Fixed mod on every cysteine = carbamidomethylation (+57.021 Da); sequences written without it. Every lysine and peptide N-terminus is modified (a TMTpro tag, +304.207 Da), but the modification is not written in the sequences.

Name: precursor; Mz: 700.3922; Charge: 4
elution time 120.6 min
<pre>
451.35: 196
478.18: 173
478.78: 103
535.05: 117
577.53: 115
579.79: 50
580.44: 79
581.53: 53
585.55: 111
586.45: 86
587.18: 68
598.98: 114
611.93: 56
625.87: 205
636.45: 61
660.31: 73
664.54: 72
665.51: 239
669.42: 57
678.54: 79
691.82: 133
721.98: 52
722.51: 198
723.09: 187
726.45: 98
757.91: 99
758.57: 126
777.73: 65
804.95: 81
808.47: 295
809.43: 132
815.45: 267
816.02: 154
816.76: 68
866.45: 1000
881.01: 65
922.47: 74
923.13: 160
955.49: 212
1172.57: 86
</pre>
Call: FEINFLTDAGDIAFHVKPR - very high, 99%
Chemical formula: C118[13C]14H202N28[15N]4O34
Theoretical neutral mass: 2797.5412 Da
Precursor mass error: -0.5 ppm
Backbone bonds with an ion: 8 of 18
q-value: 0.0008
From protein: Grifin (Grifin, Q9D1U0)
Protein positions: 32-50
Taxon: Mus musculus
Measured neutral mass: 2797.540 Da
Stretches of unproven order: F1-N4, G10-D11, A13-R19
Labelled peaks: 579.79 (y7^2+), 636.45 (y8^2+), 722.51 (y10^2+), 757.91 (y11^2+), 815.45 (y12^2+), 866.45 (y13^2+), 664.54 (y15^3+), 808.47 (b4), 955.49 (b5), 535.05 (b6^2+), 585.55 (b7^2+), 678.54 (b9^2+), 669.42 (b9-18^2+), 809.43 (b4 M+1)

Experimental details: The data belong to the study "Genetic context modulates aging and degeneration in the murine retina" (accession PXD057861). The sample was taken from Mus musculus. Experimental condition: material: retina; mixed conditions: nine mouse strains at 4, 12 and 18 months, both sexes, plus pooled carrier channel. Proteins were digested with trypsin. Fragment spectra were generated by CID and measured on Orbitrap Eclipse. Expect fragment mass errors of up to 0.5 m/z.